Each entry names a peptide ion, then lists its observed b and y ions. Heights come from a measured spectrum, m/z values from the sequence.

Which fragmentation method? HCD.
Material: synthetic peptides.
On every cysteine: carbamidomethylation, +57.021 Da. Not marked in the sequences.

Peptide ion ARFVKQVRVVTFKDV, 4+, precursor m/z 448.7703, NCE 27
118.086:231 <y1>, 228.146:84 <b2>
233.113:326 <y2>, 301.692:66 <b5 2+>
305.166:27 <y5 2+>, 329.207:78 <b8 3+>
361.208:156 <y3>, 362.229:26 <b9 3+>
365.722:178 <b6 2+>, 375.214:258 <b3>
395.252:152 <b10 3+>, 397.568:59 <y10 3+>
415.256:242 <b7 2+>, 428.935:114 <b11 3+>
440.266:223 <y11 3+>, 473.289:110 <y12 3+>
474.282:1000 <b4>, 477.958:40 <b12 3+>
482.285:102 <y8 2+>, 493.306:56 <b8 2+>
508.277:142 <y4>, 520.656:199 <b13 3+>
522.312:37 <y13 3+>, 531.819:458 <y9 2+>
542.841:70 <b9 2+>, 558.998:880 <b14 3+>
592.375:212 <b10 2+>, 595.848:900 <y10 2+>
602.377:326 <b5>, 609.324:172 <y5>
642.899:421 <b11 2+>, 659.896:156 <y11 2+>
716.433:980 <b12 2+>

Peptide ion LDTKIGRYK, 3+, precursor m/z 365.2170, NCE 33
147.113:601 <y1>, 229.118:32 <b2>
310.176:74 <y2>, 318.695:46 <y5 2+>
382.742:129 <y6 2+>, 433.266:130 <y7 2+>
490.780:116 <y8 2+>, 523.299:629 <y4>
636.383:1000 <y5>

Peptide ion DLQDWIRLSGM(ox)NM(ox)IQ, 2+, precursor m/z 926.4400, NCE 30
147.076:754 <y1>, 229.118:464 <b2>
260.160:664 <y2>, 357.177:365 <b3>
407.196:140 <y3>, 472.204:660 <b4>
521.239:169 <y4>, 658.283:490 <b5>
666.324:179 <b11 2+>, 668.274:52 <y5>
723.346:257 <b12 2+>, 725.296:136 <y6>
771.367:216 <b6>, 796.863:943 <b13 2+>
812.328:94 <y7>, 925.412:44 <y8>
927.468:801 <b7>, 1040.552:668 <b8>
1081.513:490 <y9>, 1127.584:1000 <b9>
1184.606:238 <b10>, 1194.597:233 <y10>
1331.641:367 <b11>, 1380.676:80 <y11>
1445.684:257 <b12>, 1495.703:111 <y12>
1592.720:190 <b13>, 1705.804:47 <b14>

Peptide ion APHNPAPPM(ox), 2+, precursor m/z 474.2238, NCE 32
166.053:226 <y1>, 169.097:39 <b2>
259.130:86 <b5 2+>, 263.106:809 <y2>
294.648:47 <b6 2+>, 306.156:98 <b3>
343.174:104 <b7 2+>, 360.159:1000 <y3>
391.701:24 <b8 2+>, 420.199:414 <b4>
517.252:210 <b5>, 528.249:9 <y5>
588.289:356 <b6>, 685.342:50 <b7>

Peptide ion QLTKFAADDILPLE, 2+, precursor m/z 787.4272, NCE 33
148.060:37 <y1>, 242.150:33 <b2>
261.145:226 <y2>, 343.198:18 <b3>
358.197:1000 <y3>, 471.281:87 <y4>
471.293:87 <b4>, 495.748:52 <b9 2+>
552.290:21 <b10 2+>, 584.365:4 <y5>
618.361:25 <b5>, 657.359:6 <b12 2+>
689.398:30 <b6>, 699.392:4 <y6>
760.435:16 <b7>, 875.462:30 <b8>
956.494:4 <y9>, 990.489:93 <b9>
1103.562:81 <y10>, 1103.573:81 <b10>
1216.657:87 <b11>

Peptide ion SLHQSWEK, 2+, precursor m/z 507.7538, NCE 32
147.113:268 <y1>, 201.123:77 <b2>
276.155:79 <y2>, 338.182:211 <b3>
370.180:20 <b6 2+>, 407.696:1000 <y6 2+>
462.235:65 <y3>, 464.238:100 <y7 2+>
466.241:109 <b4>, 549.267:221 <y4>
553.273:60 <b5>, 677.325:294 <y5>
739.352:45 <b6>, 814.384:374 <y6>
868.395:49 <b7>

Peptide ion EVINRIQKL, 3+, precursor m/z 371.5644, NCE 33
132.102:271 <y1>, 229.118:39 <b2>
260.197:462 <y2>, 329.224:84 <y5 2+>
386.245:1000 <y6 2+>, 388.255:20 <y3>
442.787:432 <y7 2+>, 501.340:36 <y4>
657.441:111 <y5>, 771.484:729 <y6>
884.568:34 <y7>

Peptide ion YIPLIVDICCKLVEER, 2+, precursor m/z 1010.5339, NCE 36
175.119:338 <y1>, 277.155:175 <b2>
304.162:372 <y2>, 374.207:83 <b3>
433.204:106 <y3>, 487.292:119 <b4>
645.357:146 <y5>, 661.316:90 <y10 2+>
710.850:111 <y11 2+>, 872.460:468 <y14 2+>
933.482:391 <y7>, 1093.513:743 <y8>
1206.597:695 <y9>, 1321.624:1000 <y10>
1420.692:910 <y11>, 1533.776:96 <y12>

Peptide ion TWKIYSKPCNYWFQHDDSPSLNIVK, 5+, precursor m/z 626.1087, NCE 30
147.113:473 <y1>, 237.158:39 <y4 2+>
246.181:604 <y2>, 288.134:740 <b2>
293.700:77 <y5 2+>, 359.265:275 <y3>
385.742:269 <y7 2+>, 416.229:160 <b3>
429.258:43 <y8 2+>, 473.308:1000 <y4>
529.313:342 <b4>, 543.262:44 <b12 3+>
582.797:50 <b9 2+>, 586.392:519 <y5>
612.815:76 <y11 2+>, 639.819:100 <b10 2+>
673.424:466 <y6>, 692.377:99 <b5>
719.000:63 <b16 3+>, 721.350:114 <b11 2+>
750.378:94 <y13 2+>, 757.342:312 <b17 3+>
770.477:125 <y7>, 779.409:69 <b6>
786.353:650 <b18 3+>, 814.390:76 <b12 2+>
818.704:52 <b19 3+>, 843.418:87 <y14 2+>
847.715:84 <b20 3+>, 951.953:50 <b14 2+>
1179.026:34 <b18 2+>

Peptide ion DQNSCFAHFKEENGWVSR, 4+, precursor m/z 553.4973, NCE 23
175.119:12 <y1>, 244.093:278 <b2>
262.151:49 <y2>, 358.136:25 <b3>
361.219:120 <y3>, 547.299:182 <y4>
589.607:81 <y14 3+>, 604.320:35 <y5>
618.618:260 <y15 3+>, 626.309:15 <y10 2+>
650.613:79 <b16 3+>, 656.632:1000 <y16 3+>
694.839:38 <y11 2+>, 699.318:30 <y17 3+>
730.357:35 <y12 2+>, 803.892:13 <y13 2+>
883.907:30 <y14 2+>

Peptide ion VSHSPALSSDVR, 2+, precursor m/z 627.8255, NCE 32
175.119:50 <y1>, 187.108:18 <b2>
274.187:588 <y2>, 324.167:213 <b3>
389.214:5 <y3>, 411.199:239 <b4>
422.730:14 <y8 2+>, 466.246:8 <y9 2+>
476.246:12 <y4>, 508.251:4 <b5>
534.775:136 <y10 2+>, 563.278:62 <y5>
578.291:63 <y11 2+>, 579.289:16 <b6>
676.362:37 <y6>, 692.373:17 <b7>
747.400:48 <y7>, 779.405:5 <b8>
844.452:1000 <y8>, 931.484:422 <y9>
981.464:50 <b10>, 1068.543:22 <y10>
1080.532:4 <b11>, 1155.575:5 <y11>

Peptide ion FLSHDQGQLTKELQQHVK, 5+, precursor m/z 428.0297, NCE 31
147.113:634 <y1>, 192.124:46 <y3 2+>
243.129:50 <b4 2+>, 246.181:470 <y2>
261.160:181 <b2>, 337.198:41 <y8 3+>
376.724:33 <y6 2+>, 383.240:484 <y3>
408.575:46 <y10 3+>, 457.212:44 <b8 2+>
505.293:539 <y8 2+>, 511.299:335 <y4>
555.817:1000 <y9 2+>, 596.983:127 <y15 3+>
612.359:872 <y10 2+>, 625.994:200 <y16 3+>
639.357:321 <y5>, 692.846:70 <b12 2+>
704.899:179 <y12 2+>, 752.441:474 <y6>
826.442:133 <y14 2+>, 881.484:816 <y7>
913.416:131 <b8>, 1009.579:142 <y8>
1110.627:106 <y9>

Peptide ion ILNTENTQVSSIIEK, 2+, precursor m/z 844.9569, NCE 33
147.113:283 <y1>, 227.175:857 <b2>
276.155:453 <y2>, 341.218:359 <b3>
389.239:589 <y3>, 442.266:140 <b4>
502.324:180 <y4>, 571.309:65 <b5>
589.356:346 <y5>, 674.851:23 <y12 2+>
676.388:1000 <y6>, 685.352:56 <b6>
775.456:629 <y7>, 786.399:42 <b7>
903.515:445 <y8>, 914.458:44 <b8>
1004.562:503 <y9>, 1013.526:31 <b9>
1118.605:809 <y10>, 1187.590:33 <b11>
1247.648:478 <y11>, 1348.695:412 <y12>
1462.738:420 <y13>, 1575.822:28 <y14>